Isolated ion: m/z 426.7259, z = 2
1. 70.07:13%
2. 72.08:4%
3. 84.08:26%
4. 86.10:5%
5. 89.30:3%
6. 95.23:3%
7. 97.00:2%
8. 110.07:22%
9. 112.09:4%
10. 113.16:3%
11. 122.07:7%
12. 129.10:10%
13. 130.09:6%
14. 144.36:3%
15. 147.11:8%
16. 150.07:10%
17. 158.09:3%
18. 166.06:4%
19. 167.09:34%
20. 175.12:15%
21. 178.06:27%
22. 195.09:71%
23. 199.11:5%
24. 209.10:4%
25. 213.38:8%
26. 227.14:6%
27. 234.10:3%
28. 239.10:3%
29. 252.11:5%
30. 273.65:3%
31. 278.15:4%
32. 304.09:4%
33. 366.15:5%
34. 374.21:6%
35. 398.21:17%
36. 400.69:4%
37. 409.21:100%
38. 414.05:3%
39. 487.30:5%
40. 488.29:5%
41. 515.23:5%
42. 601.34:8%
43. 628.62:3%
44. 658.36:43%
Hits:
1. GHGNLAQR [confident]
Modified residues: none
Calculated mass: 851.4362 Da
Intensity explained: 46%
Cleavages seen: 6 of 7
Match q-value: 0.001
Precursor neutral mass: 851.437 Da
Termini: one end was not made by the enzyme
Stretches of unproven order: A6-Q7
Identified fragments:
- 175.12: y1
- 374.21: y3
- 487.30: y4
- 601.34: y5
- 658.36: y6
- 398.21: y7++
- 195.09: b2
- 252.11: b3
- 366.15: b4
- 158.09: y1-NH3
- 234.10: b3-H2O
- 167.09: a2
- 86.10: immonium L/I
- 110.07: immonium H
- 112.09: immonium R-NH3

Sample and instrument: Origin (species): Maribacter sp. MAR_2009_72. Sample details: strain: MAR_2009_72 (DSM 29384); material: cells; medium: HaHa_100V with 0.3 g/L casamino acids; treatment: galactose; dose: 2 g/L; time: harvest at OD600 0.25. Digestion protease: trypsin. The measurements used Q Exactive HF as the mass spectrometer and HCD for fragmentation.